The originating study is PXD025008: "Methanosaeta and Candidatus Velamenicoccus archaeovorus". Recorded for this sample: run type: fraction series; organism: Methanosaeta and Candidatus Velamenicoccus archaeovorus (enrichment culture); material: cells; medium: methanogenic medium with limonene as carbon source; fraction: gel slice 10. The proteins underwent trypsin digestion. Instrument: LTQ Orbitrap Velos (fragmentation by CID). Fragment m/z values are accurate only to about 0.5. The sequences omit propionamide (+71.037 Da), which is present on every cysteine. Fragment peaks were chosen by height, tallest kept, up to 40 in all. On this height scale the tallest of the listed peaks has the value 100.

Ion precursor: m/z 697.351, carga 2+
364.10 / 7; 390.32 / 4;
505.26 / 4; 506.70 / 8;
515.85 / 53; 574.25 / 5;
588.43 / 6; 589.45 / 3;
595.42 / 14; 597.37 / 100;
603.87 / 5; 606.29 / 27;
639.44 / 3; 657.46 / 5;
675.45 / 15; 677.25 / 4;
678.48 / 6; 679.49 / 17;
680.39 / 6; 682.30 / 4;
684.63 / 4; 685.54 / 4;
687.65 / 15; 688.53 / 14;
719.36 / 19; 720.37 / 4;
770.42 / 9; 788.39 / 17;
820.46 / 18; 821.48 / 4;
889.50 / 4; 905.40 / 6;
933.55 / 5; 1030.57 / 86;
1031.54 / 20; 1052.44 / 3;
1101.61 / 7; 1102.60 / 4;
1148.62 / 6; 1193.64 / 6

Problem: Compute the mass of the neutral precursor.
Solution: Result 1392.687 Da; calc: (m/z − 1.00728) × 2.

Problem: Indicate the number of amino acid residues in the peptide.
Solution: Residues: 13.

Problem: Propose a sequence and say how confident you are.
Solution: AEYPLTITDSAGR (99%)

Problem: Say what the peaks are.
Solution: 364.10 b(3) | 390.32 y(4) | 505.26 y(5) | 515.85 y(10)^2 | 574.25 b(5) | 597.37 y(11)^2 | 606.29 y(6) | 657.46 b(6)-H2O | 675.45 b(6) | 719.36 y(7) | 720.37 y(7) isotope | 770.42 b(7)-H2O | 788.39 b(7) | 820.46 y(8) | 821.48 y(8) isotope | 889.50 b(8) | 933.55 y(9) | 1030.57 y(10) | 1031.54 y(10) isotope | 1193.64 y(11)